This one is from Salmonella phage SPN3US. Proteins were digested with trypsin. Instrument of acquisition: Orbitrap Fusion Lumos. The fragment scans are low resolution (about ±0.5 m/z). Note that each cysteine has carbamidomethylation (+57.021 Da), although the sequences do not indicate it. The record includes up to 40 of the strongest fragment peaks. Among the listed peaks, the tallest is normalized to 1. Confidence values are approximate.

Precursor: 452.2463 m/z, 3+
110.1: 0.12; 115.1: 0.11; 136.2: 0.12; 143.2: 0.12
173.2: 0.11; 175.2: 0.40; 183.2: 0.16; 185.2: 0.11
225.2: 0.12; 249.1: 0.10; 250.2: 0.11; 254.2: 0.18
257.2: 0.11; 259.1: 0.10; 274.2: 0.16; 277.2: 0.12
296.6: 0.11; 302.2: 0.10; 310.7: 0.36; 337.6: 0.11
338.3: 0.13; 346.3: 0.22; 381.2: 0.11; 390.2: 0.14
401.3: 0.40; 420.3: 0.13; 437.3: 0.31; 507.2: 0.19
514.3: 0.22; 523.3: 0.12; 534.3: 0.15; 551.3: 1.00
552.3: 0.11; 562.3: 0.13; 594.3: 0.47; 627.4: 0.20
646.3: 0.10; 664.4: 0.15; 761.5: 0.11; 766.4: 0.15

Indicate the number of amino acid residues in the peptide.
Residues: 12.

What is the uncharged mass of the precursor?
Computed: 1353.717 Da. Method: (m/z − 1.00728) × 3.

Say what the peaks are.
110.1 -> imm(H), 136.2 -> imm(Y), 175.2 -> y1, 257.2 -> y2-NH3, 274.2 -> y2, 346.3 -> b7^2, 381.2 -> y6^2, 437.3 -> y3, 523.3 -> b5, 534.3 -> y4-NH3, 551.3 -> y4, 552.3 -> y4 13C, 594.3 -> b6, 646.3 -> y5-H2O, 664.4 -> y5, 761.5 -> y6

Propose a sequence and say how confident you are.
GQSHLAPINYVR, probability 0.99

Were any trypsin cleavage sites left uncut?
No site was missed.

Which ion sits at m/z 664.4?
m/z 664.4 corresponds to y5, i.e. the last 5 residues (INYVR), charge 1+.

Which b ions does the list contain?
b5, b6 and b7.

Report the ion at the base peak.
Assignment for m/z 551.3: y4, i.e. the last 4 residues (NYVR), charge 1+.